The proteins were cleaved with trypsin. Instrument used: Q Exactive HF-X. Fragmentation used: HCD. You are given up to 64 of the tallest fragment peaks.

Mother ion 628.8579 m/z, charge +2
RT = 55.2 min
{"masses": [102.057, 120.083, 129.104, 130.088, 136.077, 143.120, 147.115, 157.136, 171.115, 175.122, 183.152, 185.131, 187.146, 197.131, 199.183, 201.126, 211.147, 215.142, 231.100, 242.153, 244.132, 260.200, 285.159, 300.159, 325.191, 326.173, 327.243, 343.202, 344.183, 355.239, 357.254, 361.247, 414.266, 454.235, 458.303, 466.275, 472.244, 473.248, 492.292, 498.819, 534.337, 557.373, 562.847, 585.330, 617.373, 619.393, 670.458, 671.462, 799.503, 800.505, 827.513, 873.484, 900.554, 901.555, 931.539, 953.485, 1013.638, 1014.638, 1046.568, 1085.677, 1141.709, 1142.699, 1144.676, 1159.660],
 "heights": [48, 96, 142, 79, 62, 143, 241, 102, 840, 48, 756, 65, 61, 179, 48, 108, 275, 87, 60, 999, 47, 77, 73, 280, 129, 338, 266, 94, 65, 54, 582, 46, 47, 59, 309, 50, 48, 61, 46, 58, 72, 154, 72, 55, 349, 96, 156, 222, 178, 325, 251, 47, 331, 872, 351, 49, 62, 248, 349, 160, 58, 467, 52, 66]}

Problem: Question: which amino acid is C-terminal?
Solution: K (lysine).

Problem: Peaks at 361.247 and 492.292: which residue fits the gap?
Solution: That is a gap of 131.045, so it matches methionine (M) (residue mass 131.040).

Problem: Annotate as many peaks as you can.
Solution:
y1 +K	147.115
y2 +L	260.200
y3 +T	361.247
y4 +M	492.292
y8	931.539
y8++	466.275
y9 +D	1046.568
y10 +I	1159.660
b2 +PI	211.147
b3 +D	326.173
y1-H2O	129.104
y1-NH3	130.088
a2	183.152
TQL-H2O internal	325.191
TQL internal	343.202

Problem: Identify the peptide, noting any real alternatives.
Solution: PIDPTQLMTLK
Confidence: 0.99

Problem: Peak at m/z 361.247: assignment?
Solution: At m/z 361.247 the ion is y3, which denotes the last 3 residues (TLK), charge 1+.